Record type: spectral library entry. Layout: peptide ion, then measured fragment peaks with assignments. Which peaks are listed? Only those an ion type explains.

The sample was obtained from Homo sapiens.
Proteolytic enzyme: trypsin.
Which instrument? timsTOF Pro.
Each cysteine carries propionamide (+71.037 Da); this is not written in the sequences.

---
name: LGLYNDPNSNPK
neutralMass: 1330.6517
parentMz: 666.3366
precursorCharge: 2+
peak_mz: [244.16, 284.20, 358.21, 391.20, 413.18, 419.27, 445.24, 447.26, 506.22, 524.73, 559.29, 561.30, 638.33, 639.31, 656.34, 657.82, 771.36, 868.38, 885.41, 1048.47, 1218.56]
rel: [78, 84, 38, 33, 127, 37, 94, 27, 28, 50, 75, 80, 30, 93, 999, 31, 382, 58, 450, 343, 80]
annotation: ["y2", "b3", "y3", "internal LYN", "internal PNSN", "a4", "y4", "b4", "internal LYND", "y9^2+", "y5", "b5", "y6-H2O", "y6-NH3", "y6", "parent-NH3^2+", "y7", "y8-NH3", "y8", "y9", "y11"]
Chance of being right: 99%

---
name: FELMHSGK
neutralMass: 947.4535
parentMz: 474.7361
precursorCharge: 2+
peak_mz: [225.10, 249.12, 269.11, 273.16, 277.12, 282.12, 291.17, 356.14, 382.19, 390.20, 392.20, 410.22, 413.16, 428.23, 469.22, 511.24, 541.25, 559.27, 654.34, 672.35, 783.38, 801.39]
rel: [113, 173, 195, 69, 100, 62, 364, 162, 235, 78, 108, 218, 66, 685, 86, 129, 72, 621, 156, 999, 332, 638]
annotation: ["internal HS", "a2", "internal MH", "y3-H2O", "b2", "internal HSG", "y3", "internal MHS", "internal LMH", "b3", "y7-H2O^2+", "y4-H2O", "internal MHSG", "y4", "internal LMHS", "internal ELMH", "y5-H2O", "y5", "y6-H2O", "y6", "y7-H2O", "y7"]
Chance of being right: 99%

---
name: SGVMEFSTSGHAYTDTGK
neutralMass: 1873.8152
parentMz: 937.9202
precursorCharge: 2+
peak_mz: [244.13, 305.18, 375.18, 420.21, 476.22, 504.21, 521.26, 623.29, 633.27, 651.28, 684.32, 686.32, 755.35, 816.35, 821.35, 865.90, 892.43, 928.91, 929.41, 949.45, 1036.48, 1191.50, 1224.55, 1354.58, 1355.58, 1371.60]
rel: [215, 764, 176, 401, 523, 296, 677, 324, 211, 999, 792, 628, 608, 407, 365, 205, 523, 227, 563, 160, 341, 225, 375, 158, 184, 322]
annotation: ["b3", "y3", "b4", "y4", "a5", "b5", "y5", "a6", "b6-H2O", "b6", "y6", "y13^2+", "y7", "y15^2+", "b8-H2O", "y16^2+", "y8", "parent-H2O^2+", "parent-NH3^2+", "y9", "y10", "b12", "y12", "b13", "b13 isotope", "y13"]
Chance of being right: 99%

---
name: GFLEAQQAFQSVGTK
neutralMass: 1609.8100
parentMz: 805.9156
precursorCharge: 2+
peak_mz: [305.18, 386.24, 404.25, 491.28, 518.27, 619.34, 628.31, 646.32, 757.36, 766.41, 837.45, 948.48, 965.50, 966.52, 1076.55, 1093.56, 1164.60, 1293.66]
rel: [955, 372, 385, 999, 378, 416, 366, 320, 349, 702, 445, 625, 535, 646, 339, 931, 849, 293]
annotation: ["y3", "y4-H2O", "y4", "y5", "b5", "y6", "b6-H2O", "b6", "b7-NH3", "y7", "y8", "y9-NH3", "y9", "y9 isotope", "y10-NH3", "y10", "y11", "y12"]
Chance of being right: 99%

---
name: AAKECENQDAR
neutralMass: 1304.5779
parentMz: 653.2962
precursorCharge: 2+
peak_mz: [246.16, 400.22, 574.26, 582.26, 603.29, 617.78, 644.29, 644.79, 645.29, 703.31, 732.33, 906.38, 1035.42, 1060.42]
rel: [83, 137, 74, 834, 465, 200, 95, 192, 207, 81, 288, 708, 999, 132]
annotation: ["y2", "b4", "b5", "y9^2+", "y5", "y10^2+", "parent-H2O^2+", "parent-NH3^2+", "parent-NH3^2+ isotope", "b6", "y6", "y7", "y8", "b9"]
Chance of being right: 99%